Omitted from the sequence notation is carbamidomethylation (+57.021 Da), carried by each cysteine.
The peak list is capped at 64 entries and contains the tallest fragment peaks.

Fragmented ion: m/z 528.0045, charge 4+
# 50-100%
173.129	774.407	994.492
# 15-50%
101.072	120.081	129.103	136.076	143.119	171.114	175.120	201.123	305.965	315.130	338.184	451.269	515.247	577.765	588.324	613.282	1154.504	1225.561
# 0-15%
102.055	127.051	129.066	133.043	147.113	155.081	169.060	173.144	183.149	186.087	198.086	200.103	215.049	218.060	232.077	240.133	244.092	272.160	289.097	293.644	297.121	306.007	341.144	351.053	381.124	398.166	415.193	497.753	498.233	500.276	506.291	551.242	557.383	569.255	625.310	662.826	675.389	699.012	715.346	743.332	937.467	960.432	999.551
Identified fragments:
ion	m/z
y(1)	175.120
y(2)	338.184
y(3)	451.269
y(4)	588.324
y(5)	774.407
y(6)	937.467
y(7)	994.492
y(7) 2+	497.753
y(8)	1154.504
y(8) 2+	577.765
y(9)	1225.561
y(9) 2+	613.282
y(10) 2+	662.826
b(2)	201.123
b(3)	272.160
b(5)	515.247
b(6)-NH3	569.255
a(2)	173.129
internal-VA-CO	143.119
internal-VA	171.114
internal-AN	186.087
internal-AQ	200.103
internal-CG	218.060
internal-AC	232.077
internal-NE	244.092
internal-ACG	289.097
internal-ANE-H2O	297.121
internal-ANE	315.130
internal-CGY	381.124
imm(Q)	101.072
imm(E)	102.055
imm(C(cam))	133.043
imm(Y)	136.076
What it could be:
* TVANEAQAVACGYWHLYR (0.99)
Mods: only the fixed ones; Calculated monoisotopic mass: 2107.9898 Da; Matched intensity: 76%; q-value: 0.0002; From protein: Pyruvate:ferredoxin oxidoreductase (pfo, Q183B6); Organism: Clostridioides difficile; Precursor neutral mass: 2107.989 Da; Residues the ladder does not order: T1-V2, N4-E5, A6-A8

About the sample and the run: Species of origin: Clostridioides difficile 630. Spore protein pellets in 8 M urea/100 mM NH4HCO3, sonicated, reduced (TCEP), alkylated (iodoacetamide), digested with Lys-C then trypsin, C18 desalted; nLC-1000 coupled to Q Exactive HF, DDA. Experimental condition: strain: 630; material: spores; extract: total spore proteins, urea 8 M. Digestion enzyme: trypsin. Instrument: Q Exactive HF (fragmentation by HCD).